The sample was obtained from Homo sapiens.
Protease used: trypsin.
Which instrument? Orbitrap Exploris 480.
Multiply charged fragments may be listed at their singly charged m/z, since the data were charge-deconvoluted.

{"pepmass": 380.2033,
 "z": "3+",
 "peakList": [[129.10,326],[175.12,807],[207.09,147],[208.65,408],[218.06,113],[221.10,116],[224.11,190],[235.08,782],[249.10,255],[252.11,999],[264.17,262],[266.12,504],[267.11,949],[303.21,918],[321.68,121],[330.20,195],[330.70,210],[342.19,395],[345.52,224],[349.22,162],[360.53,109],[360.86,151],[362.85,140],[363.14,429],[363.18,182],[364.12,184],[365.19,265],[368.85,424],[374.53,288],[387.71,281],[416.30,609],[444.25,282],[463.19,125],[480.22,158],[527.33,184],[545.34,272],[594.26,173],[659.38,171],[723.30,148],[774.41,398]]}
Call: NHIN(+0.98)NELKR (99%)
Formula: C47H79N17O16
Monoisotopic mass: 1137.5891 Da
Error: -0.9 ppm
Cleavages seen: 8 of 8
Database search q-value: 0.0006
Protein match: DNA repair protein RAD50 (RAD50, Q92878)
Residues: 609-617
Species: Homo sapiens
Neutral mass: 1137.588 Da
Order not shown by the fragments: none
Matched peaks: 175.12 is y(1) | 303.21 is y(2) | 416.30 is y(3) | 208.65 is y(3)^2 | 545.34 is y(4) | 659.38 is y(5) | 330.20 is y(5)^2 | 774.41 is y(6) | 387.71 is y(6)^2 | 444.25 is y(7)^2 | 342.19 is y(8)^3 | 252.11 is b(2) | 365.19 is b(3) | 480.22 is b(4) | 594.26 is b(5) | 723.30 is b(6) | 527.33 is y(4)-H2O | 264.17 is y(4)-H2O^2 | 321.68 is y(5)-NH3^2 | 235.08 is b(2)-NH3 | 463.19 is b(4)-NH3 | 224.11 is a(2) | 374.53 is p-NH3^3